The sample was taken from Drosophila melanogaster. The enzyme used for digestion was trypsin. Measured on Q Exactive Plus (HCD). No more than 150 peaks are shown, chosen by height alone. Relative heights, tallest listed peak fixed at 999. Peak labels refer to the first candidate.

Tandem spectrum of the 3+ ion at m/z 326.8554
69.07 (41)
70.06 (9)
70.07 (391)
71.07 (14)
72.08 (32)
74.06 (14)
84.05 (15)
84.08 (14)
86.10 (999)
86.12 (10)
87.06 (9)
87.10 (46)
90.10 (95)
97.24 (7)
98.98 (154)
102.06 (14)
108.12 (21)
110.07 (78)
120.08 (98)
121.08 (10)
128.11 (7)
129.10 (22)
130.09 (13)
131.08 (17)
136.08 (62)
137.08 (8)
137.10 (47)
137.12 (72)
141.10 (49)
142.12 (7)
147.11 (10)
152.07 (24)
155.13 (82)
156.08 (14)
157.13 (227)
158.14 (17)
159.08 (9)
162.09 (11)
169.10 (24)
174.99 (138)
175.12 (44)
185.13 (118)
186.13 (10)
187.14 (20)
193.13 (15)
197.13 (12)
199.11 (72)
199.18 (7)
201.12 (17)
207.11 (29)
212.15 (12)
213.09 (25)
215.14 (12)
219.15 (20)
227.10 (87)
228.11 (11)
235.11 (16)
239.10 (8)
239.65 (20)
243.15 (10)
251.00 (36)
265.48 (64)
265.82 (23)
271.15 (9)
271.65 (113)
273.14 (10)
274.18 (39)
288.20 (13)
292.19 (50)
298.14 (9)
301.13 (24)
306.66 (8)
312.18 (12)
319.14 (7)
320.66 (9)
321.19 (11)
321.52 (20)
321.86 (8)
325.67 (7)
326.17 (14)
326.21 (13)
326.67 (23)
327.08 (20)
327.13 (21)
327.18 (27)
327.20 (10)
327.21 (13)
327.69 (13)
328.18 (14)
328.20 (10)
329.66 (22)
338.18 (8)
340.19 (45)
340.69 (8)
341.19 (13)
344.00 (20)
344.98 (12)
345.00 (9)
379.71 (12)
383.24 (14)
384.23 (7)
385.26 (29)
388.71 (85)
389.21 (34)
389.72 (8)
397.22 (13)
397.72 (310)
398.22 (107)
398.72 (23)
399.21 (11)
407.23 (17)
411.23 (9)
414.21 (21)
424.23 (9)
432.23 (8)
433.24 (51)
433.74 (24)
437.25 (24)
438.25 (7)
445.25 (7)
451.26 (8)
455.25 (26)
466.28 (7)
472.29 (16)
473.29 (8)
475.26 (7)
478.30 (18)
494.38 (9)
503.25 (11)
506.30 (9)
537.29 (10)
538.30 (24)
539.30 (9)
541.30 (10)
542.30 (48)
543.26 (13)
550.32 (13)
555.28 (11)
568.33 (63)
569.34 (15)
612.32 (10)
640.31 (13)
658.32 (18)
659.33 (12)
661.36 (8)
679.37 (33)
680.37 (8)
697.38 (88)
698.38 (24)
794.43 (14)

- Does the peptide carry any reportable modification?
  Yes. On the peptide: a heavy SILAC label on K8.

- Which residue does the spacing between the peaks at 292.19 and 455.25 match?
  The gap comes to 163.06. The residue that fits is tyrosine (Y), residue mass 163.06.

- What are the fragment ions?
  155.13 = y(1), 292.19 = y(2), 455.25 = y(3), 568.33 = y(4), 697.38 = y(5), 794.43 = y(6), 397.72 = y(6)(2+), 265.48 = y(6)(3+), 433.24 = y(7)(2+), 185.13 = b(2), 411.23 = b(4), 137.12 = y(1)-H2O, 274.18 = y(2)-H2O, 550.32 = y(4)-H2O, 679.37 = y(5)-H2O, 340.19 = y(5)-H2O(2+), 388.71 = y(6)-H2O(2+), 424.23 = y(7)-H2O(2+), 157.13 = a(2), 141.10 = internal AP-CO, 169.10 = internal AP, 199.11 = internal PE-CO, 227.10 = internal PE, 273.14 = internal YH-CO, 298.14 = internal APE, 301.13 = internal YH, 414.21 = internal LYH, 503.25 = internal PELY, 543.26 = internal ELYH, 640.31 = internal PELYH, 70.07 = P immonium, 84.05 = E-H2O immonium, 86.10 = L/I immonium, 102.06 = E immonium, 110.07 = H immonium, 136.08 = Y immonium, 71.07 = P immonium iso1, 87.10 = L/I immonium iso1, 137.08 = Y immonium iso1, 158.14 = a(2) iso1, 186.13 = b(2) iso1, 228.11 = internal PE iso1, 265.82 = y(6)(3+) iso1, 340.69 = y(5)-H2O(2+) iso1, 389.21 = y(6)-H2O(2+) iso1, 389.72 = y(6)-H2O(2+) iso2, 398.22 = y(6)(2+) iso1, 398.72 = y(6)(2+) iso2, 433.74 = y(7)(2+) iso1, 569.34 = y(4) iso1, 680.37 = y(5)-H2O iso1, 698.38 = y(5) iso1

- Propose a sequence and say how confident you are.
  IAPELYHK[Label:13C(6)15N(2)]
Certainty: secure
Close rivals: -